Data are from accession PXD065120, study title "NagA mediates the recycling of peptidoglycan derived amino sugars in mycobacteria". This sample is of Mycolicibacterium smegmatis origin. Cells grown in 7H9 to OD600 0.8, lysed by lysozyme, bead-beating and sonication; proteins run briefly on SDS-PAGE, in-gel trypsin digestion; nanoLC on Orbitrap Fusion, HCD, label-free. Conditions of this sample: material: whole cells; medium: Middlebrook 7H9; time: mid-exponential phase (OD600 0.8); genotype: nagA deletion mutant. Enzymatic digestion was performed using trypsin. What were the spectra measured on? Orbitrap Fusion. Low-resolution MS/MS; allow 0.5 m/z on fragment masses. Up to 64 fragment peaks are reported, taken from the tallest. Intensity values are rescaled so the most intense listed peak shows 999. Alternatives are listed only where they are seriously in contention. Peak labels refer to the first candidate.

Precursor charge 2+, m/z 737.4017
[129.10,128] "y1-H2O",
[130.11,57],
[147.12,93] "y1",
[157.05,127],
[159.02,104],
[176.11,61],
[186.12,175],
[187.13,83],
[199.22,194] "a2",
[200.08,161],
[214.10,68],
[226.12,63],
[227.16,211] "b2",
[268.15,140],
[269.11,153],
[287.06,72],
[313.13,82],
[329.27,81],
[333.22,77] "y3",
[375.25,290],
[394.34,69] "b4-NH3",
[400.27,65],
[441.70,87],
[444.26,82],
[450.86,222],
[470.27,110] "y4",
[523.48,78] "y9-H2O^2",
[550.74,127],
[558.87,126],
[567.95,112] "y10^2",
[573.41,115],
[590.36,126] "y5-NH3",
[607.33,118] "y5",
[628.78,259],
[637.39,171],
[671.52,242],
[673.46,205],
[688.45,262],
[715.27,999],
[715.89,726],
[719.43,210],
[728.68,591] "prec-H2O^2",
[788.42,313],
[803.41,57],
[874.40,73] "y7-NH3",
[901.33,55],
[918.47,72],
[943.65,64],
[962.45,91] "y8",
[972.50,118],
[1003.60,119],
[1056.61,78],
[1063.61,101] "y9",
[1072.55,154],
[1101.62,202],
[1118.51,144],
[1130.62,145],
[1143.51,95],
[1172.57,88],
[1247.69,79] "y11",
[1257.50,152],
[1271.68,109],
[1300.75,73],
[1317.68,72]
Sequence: LIIATAHFHHGEK
Probability correct: 0.99
Alternatives: nothing close
PTMs: none
Calculated monoisotopic mass: 1472.7888 Da
Explained intensity: 23%
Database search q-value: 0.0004
Stretches of unproven order: A6-F8, G11-E12